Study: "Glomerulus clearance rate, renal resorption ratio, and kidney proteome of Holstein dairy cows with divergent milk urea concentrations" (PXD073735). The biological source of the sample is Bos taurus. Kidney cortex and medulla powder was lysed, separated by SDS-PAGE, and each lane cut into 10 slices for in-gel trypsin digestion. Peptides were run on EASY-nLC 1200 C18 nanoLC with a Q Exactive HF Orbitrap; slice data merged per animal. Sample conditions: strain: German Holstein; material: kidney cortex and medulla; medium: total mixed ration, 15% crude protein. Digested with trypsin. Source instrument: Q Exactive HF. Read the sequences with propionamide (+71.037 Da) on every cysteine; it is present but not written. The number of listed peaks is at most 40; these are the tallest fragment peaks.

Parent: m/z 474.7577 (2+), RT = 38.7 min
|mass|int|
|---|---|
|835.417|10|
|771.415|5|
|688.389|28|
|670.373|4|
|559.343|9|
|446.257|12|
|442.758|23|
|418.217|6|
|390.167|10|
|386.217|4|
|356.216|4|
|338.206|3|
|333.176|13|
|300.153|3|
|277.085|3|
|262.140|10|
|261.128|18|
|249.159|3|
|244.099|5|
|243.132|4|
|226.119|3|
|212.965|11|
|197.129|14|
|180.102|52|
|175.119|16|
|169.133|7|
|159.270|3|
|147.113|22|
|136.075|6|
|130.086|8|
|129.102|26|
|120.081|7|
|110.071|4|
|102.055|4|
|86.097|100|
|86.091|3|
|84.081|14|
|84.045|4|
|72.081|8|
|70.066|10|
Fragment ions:
147.113	y1 +K
262.140	y2 +D
333.176	y3 +A
446.257	y4 +L
559.343	y5 +I
688.389	y6 +E
835.417	y7 +M[+15.9949]
418.217	y7++
261.128	b2 +LM[+15.9949]
390.167	b3 +E
129.102	y1-H2O
130.086	y1-NH3
670.373	y6-H2O
386.217	y7-CH4SO++
197.129	b2-CH4SO
442.758	p-CH4SO++
243.132	int. EI
277.085	int. M[+15.9949]E
300.153	int. LAD
338.206	int. EIL-H2O
356.216	int. EIL
84.045	imm(E-H2O)
84.081	imm(K-NH3)
86.097	imm(L/I)
102.055	imm(E)
ID: LM[+15.9949]EILADK - 99%
Mods: oxidation on M2
Calculated mass: 947.4998 Da
Explained intensity: 71%
Backbone bonds with an ion: 7 of 7
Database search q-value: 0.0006
From protein: Ribosome binding protein 1 (RRBP1, F1MDC1)
Position in protein: 822-829
Protein's organism: Bos taurus
Precursor neutral mass: 947.501 Da
Order not shown by the fragments: none